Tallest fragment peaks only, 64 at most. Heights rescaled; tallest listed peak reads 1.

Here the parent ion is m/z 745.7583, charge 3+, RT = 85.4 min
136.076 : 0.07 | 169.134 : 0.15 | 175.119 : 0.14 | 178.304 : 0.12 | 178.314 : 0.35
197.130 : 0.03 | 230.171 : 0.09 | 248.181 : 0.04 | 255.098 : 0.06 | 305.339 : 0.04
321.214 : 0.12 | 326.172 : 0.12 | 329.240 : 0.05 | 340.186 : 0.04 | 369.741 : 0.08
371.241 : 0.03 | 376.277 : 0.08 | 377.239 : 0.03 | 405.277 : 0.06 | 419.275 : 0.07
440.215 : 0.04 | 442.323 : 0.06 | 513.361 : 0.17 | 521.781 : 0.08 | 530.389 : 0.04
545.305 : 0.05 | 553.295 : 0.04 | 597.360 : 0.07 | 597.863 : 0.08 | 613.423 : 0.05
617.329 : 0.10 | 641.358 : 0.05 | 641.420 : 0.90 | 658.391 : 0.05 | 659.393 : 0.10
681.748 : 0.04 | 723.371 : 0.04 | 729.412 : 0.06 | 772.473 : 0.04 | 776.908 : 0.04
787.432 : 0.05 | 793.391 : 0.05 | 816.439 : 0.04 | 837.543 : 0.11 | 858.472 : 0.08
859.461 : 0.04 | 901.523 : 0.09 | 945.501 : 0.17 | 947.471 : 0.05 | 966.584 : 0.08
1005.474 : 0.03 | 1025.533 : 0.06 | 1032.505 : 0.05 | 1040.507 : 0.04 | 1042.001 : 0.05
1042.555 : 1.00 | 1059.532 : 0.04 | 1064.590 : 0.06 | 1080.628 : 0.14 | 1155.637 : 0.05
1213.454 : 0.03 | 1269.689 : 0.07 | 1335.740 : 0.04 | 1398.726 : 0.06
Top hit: (tmt)-VIAQPVENLPSAEIQLER
ID confidence: secure
Next best: none
PTMs: a TMT 6/10/11-plex tag on the N-terminus
Molecular formula: C96[13C]4H168N25[15N]O31
Monoisotopic mass: 2234.2473 Da
Matched intensity: 62%
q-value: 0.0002
Neutral mass: 2234.253 Da
Residues whose order the peaks leave open: P5-V6, Q15-E17
Identified fragments: y1 +R 175.119; y4 +QLE 545.305; y5 +I 658.391; y6 +E 787.432; y7 +A 858.472; y8 +S 945.501; y9 +P 1042.555; y9 2+ 521.781; y10 +L 1155.637; y11 +N 1269.689; y12 +E 1398.726; b1 +(tmt)-V 329.240; b2 +I 442.323; b3 +A 513.361; b4 +Q 641.420; b6 +PV 837.543; b7 +E 966.584; b8 +N 1080.628; y5-NH3 641.358; y9-NH3 1025.533; a4 613.423; int(PV-CO) 169.134; int(PV) 197.130; int(PVE) 326.172; int(PVEN) 440.215; int(PVENL) 553.295; whole tag 230.171

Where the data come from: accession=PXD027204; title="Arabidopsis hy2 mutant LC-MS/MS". Sample: Arabidopsis thaliana. Recorded for this sample: strain: Col-4; material: seedlings; genotype: wild type; medium: half-strength Murashige and Skoog, 1% sucrose, agar; fraction: 5. Proteins were subjected to digestion with trypsin. Which instrument and fragmentation? Orbitrap Fusion Lumos and HCD.